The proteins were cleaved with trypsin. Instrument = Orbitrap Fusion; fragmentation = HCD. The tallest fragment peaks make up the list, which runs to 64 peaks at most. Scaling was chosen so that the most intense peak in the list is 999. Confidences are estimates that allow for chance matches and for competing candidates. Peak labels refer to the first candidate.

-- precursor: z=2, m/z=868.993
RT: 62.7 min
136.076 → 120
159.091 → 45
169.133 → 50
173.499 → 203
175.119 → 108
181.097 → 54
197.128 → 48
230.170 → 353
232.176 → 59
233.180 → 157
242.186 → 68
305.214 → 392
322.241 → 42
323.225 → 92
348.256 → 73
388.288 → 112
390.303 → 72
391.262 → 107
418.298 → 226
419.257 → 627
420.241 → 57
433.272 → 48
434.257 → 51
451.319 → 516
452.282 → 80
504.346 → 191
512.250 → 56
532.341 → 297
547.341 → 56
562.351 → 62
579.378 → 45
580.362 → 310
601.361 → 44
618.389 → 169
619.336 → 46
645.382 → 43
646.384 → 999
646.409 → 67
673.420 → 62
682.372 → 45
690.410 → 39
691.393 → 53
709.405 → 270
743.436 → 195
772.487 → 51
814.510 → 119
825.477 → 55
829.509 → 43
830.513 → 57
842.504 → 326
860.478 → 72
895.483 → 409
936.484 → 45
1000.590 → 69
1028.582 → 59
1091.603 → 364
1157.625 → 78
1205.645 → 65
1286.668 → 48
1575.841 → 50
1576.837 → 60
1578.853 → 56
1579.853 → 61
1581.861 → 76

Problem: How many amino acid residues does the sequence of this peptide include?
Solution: Its length is 9 residues.

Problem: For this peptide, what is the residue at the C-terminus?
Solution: That is lysine (K).

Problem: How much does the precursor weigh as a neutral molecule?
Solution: By the relation M = (m/z − 1.00728) × 2, M is 1735.971 Da.

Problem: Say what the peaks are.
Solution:
- y1, 451.319
- y2, 580.362
- y3, 709.405
- y4, 895.483
- y6, 1091.603
- y7, 1205.645
- b1, 419.257
- b2, 532.341
- b3, 646.384
- b4, 743.436
- b5, 842.504
- b6, 1028.582
- b7, 1157.625
- b8, 1286.668
- y2-H2O, 562.351
- y3-H2O, 691.393
- b5-NH3, 825.477
- a1, 391.262
- a2, 504.346
- a3, 618.389
- a5, 814.510
- a6, 1000.590
- precursor-NH3++, 860.478
- int(PV-CO), 169.133
- int(PV), 197.128
- int(PVWE), 512.250
- Imm-W, 159.091
- tag ion, 305.214

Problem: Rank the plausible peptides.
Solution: [TMTpro]-NLNPVWEEK[TMTpro] (0.99)

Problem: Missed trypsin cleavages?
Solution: It has none.

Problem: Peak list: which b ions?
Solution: b1, b2, b3, b4, b5, b6, b7 and b8.

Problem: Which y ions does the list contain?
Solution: y1, y2, y3, y4, y6 and y7.